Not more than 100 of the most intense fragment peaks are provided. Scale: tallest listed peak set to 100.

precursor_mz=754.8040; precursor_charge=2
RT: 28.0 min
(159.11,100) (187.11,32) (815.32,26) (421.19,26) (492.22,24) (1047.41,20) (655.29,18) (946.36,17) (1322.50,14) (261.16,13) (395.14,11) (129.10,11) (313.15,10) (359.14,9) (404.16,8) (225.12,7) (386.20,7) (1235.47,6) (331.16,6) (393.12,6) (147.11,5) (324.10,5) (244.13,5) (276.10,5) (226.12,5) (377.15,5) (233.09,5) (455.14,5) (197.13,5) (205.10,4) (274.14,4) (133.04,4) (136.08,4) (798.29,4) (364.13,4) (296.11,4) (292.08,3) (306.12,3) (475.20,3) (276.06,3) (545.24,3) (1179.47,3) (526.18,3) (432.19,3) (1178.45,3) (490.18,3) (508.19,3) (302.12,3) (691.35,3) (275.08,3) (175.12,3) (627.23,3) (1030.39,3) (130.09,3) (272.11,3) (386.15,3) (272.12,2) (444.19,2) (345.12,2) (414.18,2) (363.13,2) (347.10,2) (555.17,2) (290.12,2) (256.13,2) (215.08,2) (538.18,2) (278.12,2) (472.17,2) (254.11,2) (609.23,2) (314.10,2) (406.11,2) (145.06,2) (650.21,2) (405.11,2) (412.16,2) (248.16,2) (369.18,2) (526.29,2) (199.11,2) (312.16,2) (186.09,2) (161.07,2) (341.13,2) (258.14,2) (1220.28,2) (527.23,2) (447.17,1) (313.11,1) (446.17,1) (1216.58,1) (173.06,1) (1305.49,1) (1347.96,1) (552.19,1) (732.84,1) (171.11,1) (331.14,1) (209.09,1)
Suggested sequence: SVSGMTMC(+57.02)YAC(+57.02)NK, 0.99
Formula: C59H97N17O21S4
Monoisotopic mass: 1507.5928 Da
Precursor error: +0.4 ppm
Bond coverage: 11 of 12
From protein: Rho guanine nucleotide exchange factor 2 (ARHGEF2, Q92974)
Location: 46-58
Taxon: Homo sapiens
Precursor neutral mass: 1507.593 Da
Order not shown by the fragments: S1-V2
Marked peaks: 159.11 = a2, 187.11 = b2, 815.32 = y6, 421.19 = y3, 492.22 = y4, 1047.41 = y8, 655.29 = y5, 946.36 = y7, 1322.50 = y11, 261.16 = y2, 395.14 = internal-C(+57.02)YA, 129.10 = y1-H2O, 313.15 = b4-H2O, 404.16 = y3-NH3, 1235.47 = y10, 331.16 = b4, 393.12 = internal-TMC(+57.02), 147.11 = y1, 324.10 = internal-C(+57.02)Y, 244.13 = y2-NH3, 276.10 = internal-SGM, 377.15 = internal-SGMT, 233.09 = internal-MT, 455.14 = internal-MC(+57.02)Y, 205.10 = internal-MT-CO, 274.14 = b3, 133.04 = imm C(cam), 136.08 = imm Y, 798.29 = y6-NH3, 364.13 = internal-MTM, 296.11 = internal-C(+57.02)Y-CO, 292.08 = internal-MC(+57.02), 475.20 = y4-NH3, 545.24 = b6-H2O, 1179.47 = y9 iso1, 526.18 = internal-MC(+57.02)YA, 1178.45 = y9, 275.08 = internal-C(+57.02)N, 1030.39 = y8-NH3, 130.09 = y1-NH3, 272.11 = internal-GMT-H2O, 444.19 = b5-H2O, 555.17 = internal-C(+57.02)YAC(+57.02), 290.12 = internal-GMT, 256.13 = b3-H2O, 215.08 = internal-MT-H2O, 609.23 = y10-H2O++, 145.06 = internal-SG

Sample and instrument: Sample organism: Homo sapiens. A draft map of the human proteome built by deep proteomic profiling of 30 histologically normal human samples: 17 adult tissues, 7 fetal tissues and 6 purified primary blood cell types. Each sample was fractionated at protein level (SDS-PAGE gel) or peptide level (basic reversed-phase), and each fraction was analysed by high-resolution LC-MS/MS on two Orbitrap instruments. Experimental condition: clinical group: histologically normal; time: adult; material: monocytes; extract: basic reversed-phase peptide fractionation; method: basic reversed-phase fractionation, LTQ Orbitrap Elite; fraction: 06. Ions fragmented via HCD.